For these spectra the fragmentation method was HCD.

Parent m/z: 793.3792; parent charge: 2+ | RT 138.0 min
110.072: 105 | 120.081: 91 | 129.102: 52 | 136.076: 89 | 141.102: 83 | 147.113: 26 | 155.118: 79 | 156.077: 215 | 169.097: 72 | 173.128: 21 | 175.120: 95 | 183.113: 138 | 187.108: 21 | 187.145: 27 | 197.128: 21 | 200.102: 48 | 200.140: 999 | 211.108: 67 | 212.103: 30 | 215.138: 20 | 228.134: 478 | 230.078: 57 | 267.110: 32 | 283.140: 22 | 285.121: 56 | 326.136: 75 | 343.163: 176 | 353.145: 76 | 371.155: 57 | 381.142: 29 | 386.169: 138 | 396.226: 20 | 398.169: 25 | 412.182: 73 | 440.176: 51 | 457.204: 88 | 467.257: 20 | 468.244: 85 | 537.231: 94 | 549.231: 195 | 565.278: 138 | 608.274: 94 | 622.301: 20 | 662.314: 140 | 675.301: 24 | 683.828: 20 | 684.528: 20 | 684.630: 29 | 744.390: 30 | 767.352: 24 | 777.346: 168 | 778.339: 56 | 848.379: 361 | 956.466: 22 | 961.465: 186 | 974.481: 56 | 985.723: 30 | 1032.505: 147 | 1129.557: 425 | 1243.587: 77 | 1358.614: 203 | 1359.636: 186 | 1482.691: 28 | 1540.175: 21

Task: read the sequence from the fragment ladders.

The neutral mass of the precursor (m/z 793.3792, 2+) is 1584.744 Da.

y ladder as read from the C-terminus, with water plus a proton (19.018) as the base:
y1 156.077: +137.059 = H
y2 285.121: +129.044 = E
y3 386.169: +101.048 = T
y4 549.231: +163.062 = Y
y5 662.314: +113.083 = L/I
y6 777.346: +115.032 = D
y7 848.379: +71.033 = A
y8 961.465: +113.086 = L/I
y9 1032.505: +71.040 = A
y10 1129.557: +97.052 = P
y11 1243.587: +114.030 = N
y12 1358.614: +115.027 = D
Between the last y ion and the whole peptide (MH+): 227.14 = possibly A + R, or L/I + N, or Q + V (order not shown)

b ions, from the N-terminus, starting at a proton (1.007):
b2 228.134: +227.127 = possibly A + R, or L/I + N, or Q + V (order not shown)
b3 343.163: +115.029 = D
b4 457.204: +114.041 = N

Putting the steps together: (227.127 Da)DNPALADLYTEH. This is not a full sequence. Each L may be isoleucine.

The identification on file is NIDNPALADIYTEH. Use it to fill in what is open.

227.127 = NI (calculated 227.127)
Its calculated mass is 1584.742 Da, and the precursor gives 1584.744.

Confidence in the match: 99%
Annotation:
ion	m/z
Imm-H	110.072
Imm-Y	136.076
PA-CO internal	141.102
y1	156.077
PA internal	169.097
a2	200.140
b2-NH3	211.108
NP internal	212.103
b2	228.134
DN internal	230.078
y2-H2O	267.110
NPA internal	283.140
y2	285.121
b3-NH3	326.136
b3	343.163
y3	386.169
NPAL internal	396.226
DNPA internal	398.169
b4-NH3	440.176
b4	457.204
PALAD internal	468.244
b5-NH3	537.231
y4	549.231
y10++	565.278
b6-NH3	608.274
y11++	622.301
y5	662.314
y6	777.346
y7	848.379
y8	961.465
y9	1032.505
y10	1129.557
y11	1243.587
y12	1358.614